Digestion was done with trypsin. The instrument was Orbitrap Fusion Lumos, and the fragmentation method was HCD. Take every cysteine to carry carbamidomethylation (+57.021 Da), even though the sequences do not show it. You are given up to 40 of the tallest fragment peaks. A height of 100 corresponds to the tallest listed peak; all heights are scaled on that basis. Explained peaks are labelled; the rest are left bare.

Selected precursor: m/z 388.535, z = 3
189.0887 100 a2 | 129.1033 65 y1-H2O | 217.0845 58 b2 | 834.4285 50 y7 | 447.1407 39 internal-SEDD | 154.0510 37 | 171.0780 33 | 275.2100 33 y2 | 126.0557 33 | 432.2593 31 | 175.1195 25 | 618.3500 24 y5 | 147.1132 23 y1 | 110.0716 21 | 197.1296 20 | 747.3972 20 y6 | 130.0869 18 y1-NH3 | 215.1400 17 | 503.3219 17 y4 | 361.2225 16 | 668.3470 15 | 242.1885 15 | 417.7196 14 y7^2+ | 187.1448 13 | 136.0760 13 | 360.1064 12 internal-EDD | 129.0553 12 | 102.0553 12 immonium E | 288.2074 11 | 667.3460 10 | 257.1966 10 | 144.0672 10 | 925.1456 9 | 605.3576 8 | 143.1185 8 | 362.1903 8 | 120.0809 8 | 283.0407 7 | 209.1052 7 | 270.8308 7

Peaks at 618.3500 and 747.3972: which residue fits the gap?
The gap amounts to 129.0472; the matching residue is glutamate (E) at residue mass 129.0426.

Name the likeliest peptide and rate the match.
* SEISEDDIKK 99%

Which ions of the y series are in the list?
y1, y2, y4, y5, y6 and y7.

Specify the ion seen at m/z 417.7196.
The m/z 417.7196 peak is y7^2+, meaning the last 7 residues (SEDDIKK), charge 2+.